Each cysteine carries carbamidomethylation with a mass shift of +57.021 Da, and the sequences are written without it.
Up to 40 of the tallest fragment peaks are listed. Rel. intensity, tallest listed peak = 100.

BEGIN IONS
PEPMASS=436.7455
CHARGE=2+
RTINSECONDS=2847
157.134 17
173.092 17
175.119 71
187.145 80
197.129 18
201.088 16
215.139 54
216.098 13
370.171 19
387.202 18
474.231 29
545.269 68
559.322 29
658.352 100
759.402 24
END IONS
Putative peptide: ITLASPDR (confidence 99%)
Modified residues: none
Calculated mass: 871.4763 Da
Precursor error: +0.1 ppm
Matched intensity: 84%
Bonds covered: 6 of 7
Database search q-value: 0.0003
Observed mass: 871.476 Da
Residues the ladder does not order: P6-D7
Matched peaks: 175.12 is y1+ +R; 387.20 is y3+ +PD; 474.23 is y4+ +S; 545.27 is y5+ +A; 658.35 is y6+ +L; 759.40 is y7+ +T; 215.14 is b2+ +IT; 370.17 is y3-NH3+; 197.13 is b2-H2O+; 187.15 is a2+

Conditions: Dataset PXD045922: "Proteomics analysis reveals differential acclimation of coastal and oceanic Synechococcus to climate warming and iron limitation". Cells filtered onto 0.2 µm filters, proteins extracted in HEPES buffer and digested with trypsin on magnetic beads; nano reverse-phase C18 LC with 220 min gradient on Q Exactive, data-dependent top-15 MS/MS; spectral counting. Sample details: organism: Synechococcus sp; material: cells; medium: Aquil synthetic seawater. Digestion protease: trypsin. The mass spectrometer used for acquisition was Q Exactive.